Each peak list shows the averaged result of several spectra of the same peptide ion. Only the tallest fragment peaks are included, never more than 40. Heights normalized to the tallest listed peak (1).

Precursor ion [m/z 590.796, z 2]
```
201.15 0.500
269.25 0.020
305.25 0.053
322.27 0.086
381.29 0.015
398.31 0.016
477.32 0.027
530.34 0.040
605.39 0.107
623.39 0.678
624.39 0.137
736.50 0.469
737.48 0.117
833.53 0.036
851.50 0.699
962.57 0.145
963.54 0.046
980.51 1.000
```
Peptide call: SLEDIETAFR (almost certain)
Chemical formula: C51H81N13O19
Monoisotopic mass: 1179.5772 Da
Share of listed intensity explained: 98%
Peak labels:
m/z 201.15: b2
m/z 305.25: y2-NH3
m/z 322.27: y2
m/z 477.32: y4-NH3
m/z 530.34: a5
m/z 605.39: y5-H2O
m/z 623.39: y5
m/z 624.39: y5 isotope
m/z 736.50: y6
m/z 737.48: y6 isotope
m/z 833.53: y7-H2O
m/z 851.50: y7
m/z 962.57: y8-H2O
m/z 980.51: y8

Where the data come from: Species sampled: Zea mays. The experiment used HCD for fragmentation. MS2 resolution: low (0.5 m/z tolerance).